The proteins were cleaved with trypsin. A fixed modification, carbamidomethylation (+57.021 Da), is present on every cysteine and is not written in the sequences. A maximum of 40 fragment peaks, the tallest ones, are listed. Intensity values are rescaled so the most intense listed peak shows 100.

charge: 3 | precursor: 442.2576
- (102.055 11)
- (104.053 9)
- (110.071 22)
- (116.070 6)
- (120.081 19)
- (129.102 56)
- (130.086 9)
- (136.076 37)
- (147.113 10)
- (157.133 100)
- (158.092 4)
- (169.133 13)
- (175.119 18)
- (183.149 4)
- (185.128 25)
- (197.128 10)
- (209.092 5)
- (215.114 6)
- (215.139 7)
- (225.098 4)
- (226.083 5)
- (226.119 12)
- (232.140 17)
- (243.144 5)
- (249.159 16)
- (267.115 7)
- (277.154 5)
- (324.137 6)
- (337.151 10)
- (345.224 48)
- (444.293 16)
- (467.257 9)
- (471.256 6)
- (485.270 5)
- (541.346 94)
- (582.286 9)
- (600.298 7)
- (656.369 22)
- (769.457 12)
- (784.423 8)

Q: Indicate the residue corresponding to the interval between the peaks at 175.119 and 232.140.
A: For a gap of 57.021, the match is glycine (G), with residue mass 57.021.

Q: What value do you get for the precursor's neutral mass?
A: (m/z − 1.00728) × 3 = 1323.751 Da.

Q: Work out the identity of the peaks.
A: 175.119 is y1+ +R, 232.140 is y2+ +G, 345.224 is y3+ +I, 444.293 is y4+ +V, 541.346 is y5+ +P, 656.369 is y6+ +D, 769.457 is y7+ +L, 185.128 is b2+ +AL, 784.423 is b7+, 158.092 is y1-NH3+, 215.114 is y2-NH3+, 157.133 is a2+, 169.133 is int(PV-CO), 197.128 is int(PV), 243.144 is int(NK), 471.256 is int(NKLD), 485.270 is int(LENK), 102.055 is E immonium

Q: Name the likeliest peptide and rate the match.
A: ALENKLDPVIGR
Certainty: 99%

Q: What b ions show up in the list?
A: b2 and b7.

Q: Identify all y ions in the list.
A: y1, y2, y3, y4, y5, y6 and y7.

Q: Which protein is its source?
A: Chaperone protein ClpB (clpB, P71404, Helicobacter pylori), residues 170 to 181.

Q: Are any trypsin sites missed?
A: 1 skipped, after K5.